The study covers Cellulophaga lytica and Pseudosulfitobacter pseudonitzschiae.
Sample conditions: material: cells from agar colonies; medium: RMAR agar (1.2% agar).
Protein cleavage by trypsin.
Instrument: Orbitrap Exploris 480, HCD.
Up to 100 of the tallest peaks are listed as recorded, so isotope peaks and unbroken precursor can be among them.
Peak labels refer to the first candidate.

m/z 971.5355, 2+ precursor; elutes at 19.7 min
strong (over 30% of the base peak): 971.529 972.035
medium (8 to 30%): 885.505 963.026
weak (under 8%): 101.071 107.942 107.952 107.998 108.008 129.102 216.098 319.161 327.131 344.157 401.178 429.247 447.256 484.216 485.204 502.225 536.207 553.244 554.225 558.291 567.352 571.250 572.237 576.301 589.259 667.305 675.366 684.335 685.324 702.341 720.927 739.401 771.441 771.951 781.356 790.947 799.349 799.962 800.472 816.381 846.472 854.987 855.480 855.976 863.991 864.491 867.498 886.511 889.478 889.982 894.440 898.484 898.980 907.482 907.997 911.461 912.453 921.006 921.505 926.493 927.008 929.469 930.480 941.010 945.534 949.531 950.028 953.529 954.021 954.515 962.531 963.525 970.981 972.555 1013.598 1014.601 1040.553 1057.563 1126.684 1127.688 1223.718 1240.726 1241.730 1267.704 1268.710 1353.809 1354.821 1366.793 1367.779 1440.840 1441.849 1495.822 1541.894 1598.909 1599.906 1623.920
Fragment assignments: 101.071 imm. Q, 129.102 y1-H2O, 216.098 b2, 319.161 y3, 327.131 b3-NH3, 344.157 b3, 401.178 b4, 429.247 y4-H2O, 447.256 y4, 484.216 b5-H2O, 485.204 b5-NH3, 502.225 b5, 558.291 y5-H2O, 567.352 internal PIVEK, 571.250 b6-H2O, 572.237 b6-NH3, 576.301 y5, 589.259 b6, 675.366 y6, 684.335 b7-H2O, 685.324 b7-NH3, 702.341 b7, 720.927 y13^2, 739.401 b14-H2O^2, 771.441 y14^2, 790.947 y15-H2O^2, 799.349 b8-NH3, 799.962 y15^2, 816.381 b8, 854.987 y16-H2O^2, 855.480 y16-NH3^2, 855.976 y16-NH3^2 isotope, 863.991 y16^2, 864.491 y16^2 isotope, 867.498 y8-H2O, 885.505 y8, 886.511 y8 isotope, 889.478 b17-H2O^2, 889.982 b17-H2O^2 isotope, 898.484 b17^2, 898.980 b17^2 isotope, 911.461 b9-H2O, 912.453 b9-NH3, 921.006 y17^2, 921.505 y17^2 isotope, 929.469 b9, 930.480 b9 isotope, 962.531 precursor-H2O^2, 963.026 precursor-NH3^2, 963.525 precursor-NH3^2 isotope, 971.529 precursor^2, 972.035 precursor^2 isotope, 1013.598 y9, 1014.601 y9 isotope, 1057.563 b10, 1126.684 y10, 1127.688 y10 isotope, 1240.726 y11, 1241.730 y11 isotope, 1267.704 b12, 1268.710 b12 isotope, 1353.809 y12, 1354.821 y12 isotope, 1440.840 y13, 1441.849 y13 isotope, 1495.822 b14, 1541.894 y14, 1598.909 y15, 1599.906 y15 isotope, 1623.920 b15
Interpretation: TNQGTSINLKPIVEKGDK
Certainty: confident
Close rivals: none close
Precursor error: +1.7 ppm
Bonds covered: 15 of 17
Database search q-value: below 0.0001
Protein match: DNA-directed RNA polymerase subunit beta (rpoB, F0RA30)
Species: Cellulophaga lytica
Observed mass: 1941.056 Da